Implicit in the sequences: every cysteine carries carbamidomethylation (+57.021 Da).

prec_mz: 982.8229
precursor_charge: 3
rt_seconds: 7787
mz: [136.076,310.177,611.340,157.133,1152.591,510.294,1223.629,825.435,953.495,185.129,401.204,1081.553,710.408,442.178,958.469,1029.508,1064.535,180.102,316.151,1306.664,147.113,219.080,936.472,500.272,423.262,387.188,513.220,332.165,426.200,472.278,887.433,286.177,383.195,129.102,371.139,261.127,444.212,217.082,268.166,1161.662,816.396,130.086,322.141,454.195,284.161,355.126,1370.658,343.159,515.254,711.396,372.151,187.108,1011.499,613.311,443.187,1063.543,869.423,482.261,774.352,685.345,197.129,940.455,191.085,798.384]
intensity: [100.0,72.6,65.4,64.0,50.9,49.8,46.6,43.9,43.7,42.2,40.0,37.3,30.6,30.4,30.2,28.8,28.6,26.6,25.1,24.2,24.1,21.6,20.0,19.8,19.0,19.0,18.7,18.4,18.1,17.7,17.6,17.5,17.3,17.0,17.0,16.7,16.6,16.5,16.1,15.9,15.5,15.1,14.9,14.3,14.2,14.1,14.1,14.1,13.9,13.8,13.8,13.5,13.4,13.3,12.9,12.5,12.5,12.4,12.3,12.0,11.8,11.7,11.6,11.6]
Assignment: ALTDVQGMAAALTGYLM[Oxidation]AAQQDVTSLYK
Confidence: confident
Mods: oxidation on M17; Explained intensity: 83%; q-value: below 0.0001; Protein's organism: Mycobacterium tuberculosis; Neutral mass: 2945.447 Da
Labelled peaks: immonium Y at 136.076 | y2 at 310.177 | y5 at 611.340 | a2 at 157.133 | y10 at 1152.591 | y4 at 510.294 | y11 at 1223.629 | y7 at 825.435 | y8 at 953.495 | b2 at 185.129 | b4 at 401.204 | y9 at 1081.553 | y6 at 710.408 | b10 at 958.469 | b11 at 1029.508 | y9-NH3 at 1064.535 | int(TDV) at 316.151 | y12-CH4SO at 1306.664 | y1 at 147.113 | int(M[Oxidation]A) at 219.080 | y8-NH3 at 936.472 | b5 at 500.272 | y3 at 423.262 | int(LM[Oxidation]A) at 332.165 | a5 at 472.278 | b9 at 887.433 | b3 at 286.177 | b4-H2O at 383.195 | y1-H2O at 129.102 | int(LM[Oxidation]) at 261.127 | int(TDVQ) at 444.212 | int(TD) at 217.082 | b3-H2O at 268.166 | b8 at 816.396 | y1-NH3 at 130.086 | int(TGY) at 322.141 | y12 at 1370.658 | int(DVQ) at 343.159 | int(QQD) at 372.151 | b11-H2O at 1011.499 | int(AQQD) at 443.187 | y9-H2O at 1063.543 | b9-H2O at 869.423 | b5-H2O at 482.261 | b7 at 685.345 | b10-H2O at 940.455 | int(M[Oxidation]A-CO) at 191.085 | b8-H2O at 798.384

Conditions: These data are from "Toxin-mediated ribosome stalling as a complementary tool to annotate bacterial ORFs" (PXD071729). Derived from Mycobacterium tuberculosis H37Rv. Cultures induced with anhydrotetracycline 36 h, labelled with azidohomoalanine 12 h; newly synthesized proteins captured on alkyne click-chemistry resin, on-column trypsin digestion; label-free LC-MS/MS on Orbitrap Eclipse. The proteins underwent trypsin digestion. Instrument | Orbitrap Eclipse.